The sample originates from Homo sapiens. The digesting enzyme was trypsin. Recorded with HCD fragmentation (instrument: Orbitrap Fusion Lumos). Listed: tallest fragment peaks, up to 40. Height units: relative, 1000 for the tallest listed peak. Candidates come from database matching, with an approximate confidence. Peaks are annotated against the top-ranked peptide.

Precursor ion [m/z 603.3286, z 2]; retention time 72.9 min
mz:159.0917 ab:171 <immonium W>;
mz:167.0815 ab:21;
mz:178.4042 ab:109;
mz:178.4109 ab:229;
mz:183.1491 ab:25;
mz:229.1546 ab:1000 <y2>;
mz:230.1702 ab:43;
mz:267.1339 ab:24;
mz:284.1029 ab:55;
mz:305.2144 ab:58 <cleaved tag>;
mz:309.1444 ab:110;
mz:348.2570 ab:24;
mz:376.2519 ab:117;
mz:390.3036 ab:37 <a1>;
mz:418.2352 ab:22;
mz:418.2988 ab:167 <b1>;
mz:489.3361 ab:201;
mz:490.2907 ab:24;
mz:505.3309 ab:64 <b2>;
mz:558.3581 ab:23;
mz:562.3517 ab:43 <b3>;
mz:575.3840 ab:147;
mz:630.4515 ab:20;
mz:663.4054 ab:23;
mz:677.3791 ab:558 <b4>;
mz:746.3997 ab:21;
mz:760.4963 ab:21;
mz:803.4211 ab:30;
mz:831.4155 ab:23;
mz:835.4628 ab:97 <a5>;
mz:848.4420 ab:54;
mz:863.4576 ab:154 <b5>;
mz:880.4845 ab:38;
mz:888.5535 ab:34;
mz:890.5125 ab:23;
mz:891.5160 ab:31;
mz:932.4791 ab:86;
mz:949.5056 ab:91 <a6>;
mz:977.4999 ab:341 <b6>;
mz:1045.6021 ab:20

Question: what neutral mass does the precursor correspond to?
The calculation (m/z − 1.00728) × 2 returns 1204.643 Da.

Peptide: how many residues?
It contains 8 residues.

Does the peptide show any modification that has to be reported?
Yes, a TMTpro tag on the N-terminus.

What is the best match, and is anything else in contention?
{"[TMTpro]-LSGDWNPL": 0.99}

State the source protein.
Peroxisomal multifunctional enzyme type 2 (HSD17B4, P51659), residues 507 to 514.

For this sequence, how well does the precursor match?
A theoretical m/z of 603.3279 puts the error at +1.1 ppm.

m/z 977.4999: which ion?
m/z 977.4999 is assigned as b6, that is, the first 6 residues (LSGDWN), charge 1+.

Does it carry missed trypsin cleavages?
Count: 0.